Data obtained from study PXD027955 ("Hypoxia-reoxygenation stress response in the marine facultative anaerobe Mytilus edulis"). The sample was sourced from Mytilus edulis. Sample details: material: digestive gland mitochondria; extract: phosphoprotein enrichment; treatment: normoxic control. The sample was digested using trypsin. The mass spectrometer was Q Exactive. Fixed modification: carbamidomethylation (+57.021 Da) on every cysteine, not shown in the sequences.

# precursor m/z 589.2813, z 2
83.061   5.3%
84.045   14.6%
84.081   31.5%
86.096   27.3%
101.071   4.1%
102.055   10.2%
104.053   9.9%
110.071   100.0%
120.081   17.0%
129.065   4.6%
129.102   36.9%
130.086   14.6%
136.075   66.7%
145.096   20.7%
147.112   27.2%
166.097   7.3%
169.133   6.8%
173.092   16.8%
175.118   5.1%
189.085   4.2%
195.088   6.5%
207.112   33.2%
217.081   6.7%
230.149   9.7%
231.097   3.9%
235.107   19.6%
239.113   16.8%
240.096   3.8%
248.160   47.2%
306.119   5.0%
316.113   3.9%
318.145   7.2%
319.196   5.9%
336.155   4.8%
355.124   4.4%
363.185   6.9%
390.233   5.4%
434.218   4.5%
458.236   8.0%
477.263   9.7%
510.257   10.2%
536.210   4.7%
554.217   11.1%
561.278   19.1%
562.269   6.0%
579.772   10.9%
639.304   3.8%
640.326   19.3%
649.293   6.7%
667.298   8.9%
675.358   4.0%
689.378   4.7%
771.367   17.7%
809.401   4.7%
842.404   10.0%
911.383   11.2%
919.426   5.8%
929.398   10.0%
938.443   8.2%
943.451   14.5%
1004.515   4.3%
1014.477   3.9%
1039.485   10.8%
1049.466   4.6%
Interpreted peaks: 136.075 [imm. Y], 248.160 [y2], 129.102 [y1-H2O], 207.112 [a2], 84.081 [imm. K-NH3], 147.112 [y1], 235.107 [b2], 640.326 [y6], 771.367 [y7], 130.086 [y1-NH3], 943.451 [y9], 842.404 [y8], 104.053 [imm. M], 230.149 [y2-H2O], 477.263 [y5], 318.145 [b3-H2O], 319.196 [y3], 390.233 [y4], 336.155 [b3]
Sequence: YATAMYSAATK, probability 99%
PTMs: none; Molecular formula: C52H80N12O17S; Intensity explained: 46%; Bond coverage: 9 of 10; Taxon: Mytilus edulis; Measured neutral mass: 1176.548 Da